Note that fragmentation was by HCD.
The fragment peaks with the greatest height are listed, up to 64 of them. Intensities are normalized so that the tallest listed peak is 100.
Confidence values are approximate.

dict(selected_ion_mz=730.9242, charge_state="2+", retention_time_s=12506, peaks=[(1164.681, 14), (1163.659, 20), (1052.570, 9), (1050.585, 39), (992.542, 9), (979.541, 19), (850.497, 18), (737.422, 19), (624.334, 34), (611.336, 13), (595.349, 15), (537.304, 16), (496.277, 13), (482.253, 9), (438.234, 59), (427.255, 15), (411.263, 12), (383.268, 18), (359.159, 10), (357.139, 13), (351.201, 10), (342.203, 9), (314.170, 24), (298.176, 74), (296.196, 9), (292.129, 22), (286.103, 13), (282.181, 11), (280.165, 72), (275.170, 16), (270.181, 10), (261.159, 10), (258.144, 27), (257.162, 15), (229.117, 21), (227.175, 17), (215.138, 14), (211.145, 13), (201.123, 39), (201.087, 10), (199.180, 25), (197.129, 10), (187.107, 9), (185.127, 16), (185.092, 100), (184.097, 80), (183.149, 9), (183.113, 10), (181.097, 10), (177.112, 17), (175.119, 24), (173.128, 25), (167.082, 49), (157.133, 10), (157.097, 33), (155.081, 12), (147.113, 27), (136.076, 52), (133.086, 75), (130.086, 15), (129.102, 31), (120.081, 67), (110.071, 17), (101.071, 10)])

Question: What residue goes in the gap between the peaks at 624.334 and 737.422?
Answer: Gap 113.088: leucine or isoleucine (L/I), residue mass 113.084.

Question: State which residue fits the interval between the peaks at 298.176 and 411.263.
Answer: The difference is 113.087, which corresponds to leucine or isoleucine (L/I), residue mass 113.084.

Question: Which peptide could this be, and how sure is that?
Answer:
* PSIIAEILSVYQK [0.99]

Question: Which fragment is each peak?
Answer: 101.071 is immonium Q; 129.102 is y1-H2O; 130.086 is y1-NH3; 136.076 is immonium Y; 147.113 is y1; 157.097 is a2; 157.133 is int. IA-CO; 167.082 is b2-H2O; 173.128 is int. SI-CO; 183.113 is int. SI-H2O; 185.092 is b2; 185.127 is int. IA; 187.107 is int. SV; 199.180 is int. II-CO; 201.087 is int. AE; 201.123 is int. SI; 227.175 is int. II; 257.162 is y2-H2O; 258.144 is y2-NH3; 270.181 is a3; 275.170 is y2; 280.165 is b3-H2O; 292.129 is int. YQ; 298.176 is b3; 314.170 is int. IAE; 383.268 is a4; 411.263 is b4; 427.255 is int. IIAE; 438.234 is y3; 537.304 is y4; 611.336 is b6; 624.334 is y5; 737.422 is y6; 850.497 is y7; 979.541 is y8; 1050.585 is y9; 1163.659 is y10

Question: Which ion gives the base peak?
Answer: The peak at m/z 185.092 belongs to b2, i.e. the first 2 residues (PS), charge 1+.